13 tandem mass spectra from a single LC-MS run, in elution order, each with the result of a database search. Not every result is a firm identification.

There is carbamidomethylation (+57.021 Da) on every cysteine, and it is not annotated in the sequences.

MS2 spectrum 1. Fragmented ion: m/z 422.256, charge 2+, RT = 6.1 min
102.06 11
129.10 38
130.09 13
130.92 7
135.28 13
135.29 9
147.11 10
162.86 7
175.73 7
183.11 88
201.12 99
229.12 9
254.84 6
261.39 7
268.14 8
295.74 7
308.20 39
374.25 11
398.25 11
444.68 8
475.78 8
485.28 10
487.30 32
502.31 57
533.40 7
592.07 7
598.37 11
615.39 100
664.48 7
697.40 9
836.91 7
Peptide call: EVLQRAK (0.70)
Marked peaks: {"102.06": "a1", "129.10": "y1-H2O", "130.09": "y1-NH3", "147.11": "y1", "201.12": "a2", "229.12": "b2", "308.20": "y5²⁺", "374.25": "y3", "398.25": "int(LQR)", "485.28": "y4-NH3", "502.31": "y4", "598.37": "y5-NH3", "615.39": "y5", "697.40": "b6"}

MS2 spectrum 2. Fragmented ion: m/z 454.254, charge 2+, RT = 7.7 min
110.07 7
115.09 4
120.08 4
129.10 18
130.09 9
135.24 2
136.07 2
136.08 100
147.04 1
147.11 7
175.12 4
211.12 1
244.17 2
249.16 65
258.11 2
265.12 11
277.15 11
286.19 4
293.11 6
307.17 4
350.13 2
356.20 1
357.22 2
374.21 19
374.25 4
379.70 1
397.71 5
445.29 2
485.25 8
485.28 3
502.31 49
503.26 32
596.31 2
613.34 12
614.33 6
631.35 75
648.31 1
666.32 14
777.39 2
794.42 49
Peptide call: IYEGAARK (0.99)
Marked peaks: {"129.10": "y1-H2O", "130.09": "y1-NH3", "136.08": "Imm-Y", "147.11": "y1", "249.16": "a2", "258.11": "int(EGA)", "265.12": "int(YE-CO)", "277.15": "b2", "286.19": "y2-NH3", "293.11": "int(YE)", "307.17": "y6-H2O²⁺", "350.13": "int(YEG)", "356.20": "int(GAAR)", "357.22": "y3-NH3", "374.25": "y3", "397.71": "y7²⁺", "445.29": "y4", "485.28": "y5-NH3", "502.31": "y5", "613.34": "y6-H2O", "614.33": "y6-NH3", "631.35": "y6", "777.39": "y7-NH3", "794.42": "y7"}

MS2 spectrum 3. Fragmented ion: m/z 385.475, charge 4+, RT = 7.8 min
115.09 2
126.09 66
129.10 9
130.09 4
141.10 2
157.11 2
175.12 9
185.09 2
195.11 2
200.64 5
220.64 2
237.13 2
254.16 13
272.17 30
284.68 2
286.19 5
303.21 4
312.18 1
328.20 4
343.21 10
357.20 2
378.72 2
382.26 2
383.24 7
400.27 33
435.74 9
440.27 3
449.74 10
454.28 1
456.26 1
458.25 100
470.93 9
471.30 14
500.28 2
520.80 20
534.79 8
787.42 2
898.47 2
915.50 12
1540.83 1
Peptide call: RPTTLNLFPQVPR (0.90)
Marked peaks: {"157.11": "y1-H2O", "175.12": "y1", "237.13": "b2-NH3", "254.16": "b2", "272.17": "y2", "456.26": "b4", "520.80": "b9²⁺"}

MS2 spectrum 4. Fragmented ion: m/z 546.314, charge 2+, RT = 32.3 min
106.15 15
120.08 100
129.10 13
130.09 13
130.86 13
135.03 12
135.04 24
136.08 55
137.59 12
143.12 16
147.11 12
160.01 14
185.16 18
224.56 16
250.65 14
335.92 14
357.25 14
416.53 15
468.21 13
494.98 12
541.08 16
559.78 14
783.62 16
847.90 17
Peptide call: none found

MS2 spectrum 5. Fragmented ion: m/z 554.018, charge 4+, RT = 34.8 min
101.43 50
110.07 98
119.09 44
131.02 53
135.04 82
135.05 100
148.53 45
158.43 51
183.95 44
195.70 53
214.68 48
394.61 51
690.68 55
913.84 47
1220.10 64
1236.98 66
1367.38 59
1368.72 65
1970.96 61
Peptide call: unknown

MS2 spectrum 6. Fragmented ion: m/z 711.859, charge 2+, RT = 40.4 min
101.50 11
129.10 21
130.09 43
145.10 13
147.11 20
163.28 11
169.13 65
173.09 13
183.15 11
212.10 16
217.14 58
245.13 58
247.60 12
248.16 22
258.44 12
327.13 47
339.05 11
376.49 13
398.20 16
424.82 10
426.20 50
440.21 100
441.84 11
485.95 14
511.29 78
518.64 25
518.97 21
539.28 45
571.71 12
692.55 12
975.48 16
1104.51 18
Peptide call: LMLMSRNEEATK (0.85)
Marked peaks: {"129.10": "y1-H2O", "130.09": "y1-NH3", "147.11": "y1", "217.14": "a2", "245.13": "b2", "248.16": "y2", "975.48": "b8", "1104.51": "b9"}

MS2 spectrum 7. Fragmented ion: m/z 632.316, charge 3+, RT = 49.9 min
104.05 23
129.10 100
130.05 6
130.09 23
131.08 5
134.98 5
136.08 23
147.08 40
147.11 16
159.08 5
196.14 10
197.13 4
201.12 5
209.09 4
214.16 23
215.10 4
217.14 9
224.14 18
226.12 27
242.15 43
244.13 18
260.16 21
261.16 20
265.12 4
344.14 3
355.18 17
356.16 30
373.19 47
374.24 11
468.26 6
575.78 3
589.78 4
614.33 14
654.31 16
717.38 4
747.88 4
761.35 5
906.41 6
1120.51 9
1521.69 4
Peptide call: TGDKPRMQTYEVDLNK (0.90)
Marked peaks: {"104.05": "Imm-M", "129.10": "y1-H2O", "130.09": "y1-NH3", "131.08": "y2²⁺", "136.08": "Imm-Y", "147.11": "y1", "159.08": "b2", "244.13": "y2-NH3", "261.16": "y2", "344.14": "int(EVD)", "374.24": "y3", "589.78": "b10²⁺", "654.31": "b11²⁺", "717.38": "y6", "761.35": "b13²⁺", "1521.69": "b13"}

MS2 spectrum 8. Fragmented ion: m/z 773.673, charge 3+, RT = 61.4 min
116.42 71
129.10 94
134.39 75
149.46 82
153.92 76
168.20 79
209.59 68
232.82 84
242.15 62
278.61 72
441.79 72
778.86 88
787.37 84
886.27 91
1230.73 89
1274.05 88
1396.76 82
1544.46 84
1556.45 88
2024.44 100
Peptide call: not identified

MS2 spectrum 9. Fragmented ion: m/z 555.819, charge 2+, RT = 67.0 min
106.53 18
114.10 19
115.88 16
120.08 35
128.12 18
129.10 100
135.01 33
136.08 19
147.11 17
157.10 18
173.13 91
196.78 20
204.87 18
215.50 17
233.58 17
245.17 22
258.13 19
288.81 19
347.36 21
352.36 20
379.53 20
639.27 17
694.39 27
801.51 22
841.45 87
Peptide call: GVIFYLRDK (0.85)
Marked peaks: {"120.08": "Imm-F", "129.10": "a2", "136.08": "Imm-Y", "147.11": "y1", "157.10": "b2", "694.39": "y5", "841.45": "y6"}

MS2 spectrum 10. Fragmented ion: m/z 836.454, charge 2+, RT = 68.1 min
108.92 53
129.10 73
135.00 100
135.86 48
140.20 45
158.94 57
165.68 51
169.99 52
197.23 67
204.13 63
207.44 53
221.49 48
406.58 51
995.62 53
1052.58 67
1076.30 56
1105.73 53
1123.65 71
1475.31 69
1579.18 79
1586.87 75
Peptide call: none found

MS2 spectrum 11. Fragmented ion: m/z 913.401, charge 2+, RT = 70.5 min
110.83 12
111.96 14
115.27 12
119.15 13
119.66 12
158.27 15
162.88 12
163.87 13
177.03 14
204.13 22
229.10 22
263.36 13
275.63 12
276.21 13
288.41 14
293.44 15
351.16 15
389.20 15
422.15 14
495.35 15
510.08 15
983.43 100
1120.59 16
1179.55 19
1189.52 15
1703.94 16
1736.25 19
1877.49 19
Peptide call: VDGQSCPVPMMYQEGK (0.60)
Marked peaks: {"204.13": "y2", "983.43": "y8", "1179.55": "y10"}

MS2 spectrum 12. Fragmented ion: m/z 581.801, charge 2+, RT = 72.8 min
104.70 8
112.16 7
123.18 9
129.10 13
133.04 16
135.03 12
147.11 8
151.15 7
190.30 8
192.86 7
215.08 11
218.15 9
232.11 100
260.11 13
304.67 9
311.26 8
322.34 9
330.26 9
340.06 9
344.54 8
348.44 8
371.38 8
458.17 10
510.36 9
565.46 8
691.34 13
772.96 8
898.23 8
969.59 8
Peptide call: CVLVWEGTAK (0.80)
Marked peaks: {"129.10": "y1-H2O", "133.04": "a1", "147.11": "y1", "218.15": "y2", "232.11": "a2", "260.11": "b2", "691.34": "y6"}

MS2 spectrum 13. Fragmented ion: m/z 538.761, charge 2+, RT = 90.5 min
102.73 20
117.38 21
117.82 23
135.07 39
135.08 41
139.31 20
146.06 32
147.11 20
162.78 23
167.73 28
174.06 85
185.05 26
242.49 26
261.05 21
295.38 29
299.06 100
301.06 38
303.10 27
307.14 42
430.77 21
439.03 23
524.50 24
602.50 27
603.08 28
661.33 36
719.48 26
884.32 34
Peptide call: (ac)-MEIPGSLCK (0.80)
Marked peaks: {"146.06": "a1", "147.11": "y1", "174.06": "b1", "303.10": "b2", "307.14": "y2", "661.33": "y6"}

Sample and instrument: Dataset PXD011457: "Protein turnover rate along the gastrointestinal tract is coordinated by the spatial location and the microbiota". Sample source (organism): Mus musculus. Epithelial cells were lysed in boiling SDS buffer, digested with LysC by FASP and fractionated by SAX into pH fractions. Mucus samples were prepared by FASP with guanidinium chloride. Analysis was by nanoLC-MS/MS on a Q Exactive. Sample details: fraction: SAX fraction pH 11. Tandem mass spectra were obtained by HCD.